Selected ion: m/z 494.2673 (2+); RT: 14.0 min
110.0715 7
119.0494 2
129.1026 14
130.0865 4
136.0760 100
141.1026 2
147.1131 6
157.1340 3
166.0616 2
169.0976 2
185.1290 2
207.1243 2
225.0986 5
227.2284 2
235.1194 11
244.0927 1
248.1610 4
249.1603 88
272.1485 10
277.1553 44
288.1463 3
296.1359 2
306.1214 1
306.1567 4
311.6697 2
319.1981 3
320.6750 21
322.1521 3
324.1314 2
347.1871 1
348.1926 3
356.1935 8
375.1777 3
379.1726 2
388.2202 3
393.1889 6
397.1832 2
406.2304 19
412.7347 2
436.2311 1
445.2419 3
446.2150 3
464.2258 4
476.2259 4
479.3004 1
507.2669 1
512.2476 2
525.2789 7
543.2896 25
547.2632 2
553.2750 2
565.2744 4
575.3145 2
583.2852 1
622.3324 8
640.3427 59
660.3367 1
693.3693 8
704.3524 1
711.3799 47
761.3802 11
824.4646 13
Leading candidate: YLAPHSATK (99%)
Modified residues: none | Monoisotopic mass: 986.5185 Da | Share of listed intensity explained: 90% | Cleavages seen: 8 of 8 | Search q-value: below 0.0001 | Source protein: Vitellogenin 4 precursor (vtg4, A0A8M1NAN4) | Location: 1131-1139 | Species: Danio rerio
Annotated peaks:
110.07 immonium H
129.10 y1-H2O
130.09 y1-NH3
136.08 immonium Y
141.10 internal-AP-CO
147.11 y1
157.13 internal-LA-CO
169.10 internal-AP
185.13 internal-LA
207.12 internal-PH-CO
225.10 internal-HS
235.12 internal-PH
248.16 y2
249.16 a2
272.15 y5 2+
277.16 b2
296.14 internal-HSA
306.16 internal-APH
311.67 y6-H2O 2+
319.20 y3
320.68 y6 2+
322.15 internal-PHS
347.19 y7-H2O 2+
348.19 b3
356.19 y7 2+
388.22 y4-H2O
393.19 internal-APHS
397.18 internal-HSAT
406.23 y4
412.73 y8 2+
445.24 b4
525.28 y5-H2O
543.29 y5
622.33 y6-H2O
640.34 y6
693.37 y7-H2O
711.38 y7
824.46 y8

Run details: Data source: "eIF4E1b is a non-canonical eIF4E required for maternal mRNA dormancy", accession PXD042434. Organism: Danio rerio. Digestion protease: trypsin. Fragmentation = HCD.